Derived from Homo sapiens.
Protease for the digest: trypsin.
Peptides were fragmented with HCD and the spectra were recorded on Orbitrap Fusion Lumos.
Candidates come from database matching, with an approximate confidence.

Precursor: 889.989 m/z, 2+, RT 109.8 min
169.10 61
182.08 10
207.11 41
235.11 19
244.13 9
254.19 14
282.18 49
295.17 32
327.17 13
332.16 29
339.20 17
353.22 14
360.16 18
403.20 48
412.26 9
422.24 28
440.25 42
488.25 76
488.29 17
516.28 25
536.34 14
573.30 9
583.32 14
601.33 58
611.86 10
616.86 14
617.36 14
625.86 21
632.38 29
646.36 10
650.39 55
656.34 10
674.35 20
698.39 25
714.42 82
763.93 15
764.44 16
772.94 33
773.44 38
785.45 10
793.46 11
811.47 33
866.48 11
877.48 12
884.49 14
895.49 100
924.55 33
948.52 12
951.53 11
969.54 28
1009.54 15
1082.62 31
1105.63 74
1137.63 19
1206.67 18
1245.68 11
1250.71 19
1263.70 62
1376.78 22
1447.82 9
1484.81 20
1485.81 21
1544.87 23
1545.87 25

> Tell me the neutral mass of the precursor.
1777.963 Da [(m/z − 1.00728) × 2].

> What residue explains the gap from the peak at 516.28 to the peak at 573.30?
gap=57.02; residue=glycine (G); residue mass=57.02

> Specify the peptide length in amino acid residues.
Number of residues: 16.

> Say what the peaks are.
182.08 [y1]; 295.17 [y2]; 536.34 [y4]; 895.49 [y7]; 1105.63 [y9]; 1206.67 [y10]; 1263.70 [y11]; 1376.78 [y12]; 1447.82 [y13]; 1544.87 [y14]; 772.94 [y14(2+)]; 235.11 [b2]; 332.16 [b3]; 403.20 [b4]; 516.28 [b5]; 573.30 [b6]; 674.35 [b7]; 884.49 [b9]; 1484.81 [b14]; 877.48 [y7-H2O]; 1245.68 [y11-H2O]; 763.93 [y14-H2O(2+)]; 656.34 [b7-H2O]; 866.48 [b9-H2O]; 207.11 [a2]; 488.29 [a5]; 646.36 [a7]; 169.10 [int(PA)]; 244.13 [int(DK)]; 282.18 [int(PAI)]; 339.20 [int(PAIG)]; 360.16 [int(PFD)]; 440.25 [int(PAIGT)]; 488.25 [int(PFDK)]; 601.33 [int(PFDKI)]; 698.39 [int(PIPFDK)]; 714.42 [int(PFDKIL)]; 764.44 [y14-H2O(2+) 13C]; 773.44 [y14(2+) 13C]; 1485.81 [b14 13C]; 1545.87 [y14 13C]

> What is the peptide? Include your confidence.
AYPAIGTPIPFDKILY (almost certain, 99%)

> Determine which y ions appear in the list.
y1, y2, y4, y7, y9, y10, y11, y12, y13 and y14.

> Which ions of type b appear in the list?
b2, b3, b4, b5, b6, b7, b9 and b14.

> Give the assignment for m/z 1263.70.
Identity of m/z 1263.70: y11 - the last 11 residues (GTPIPFDKILY), charge 1+.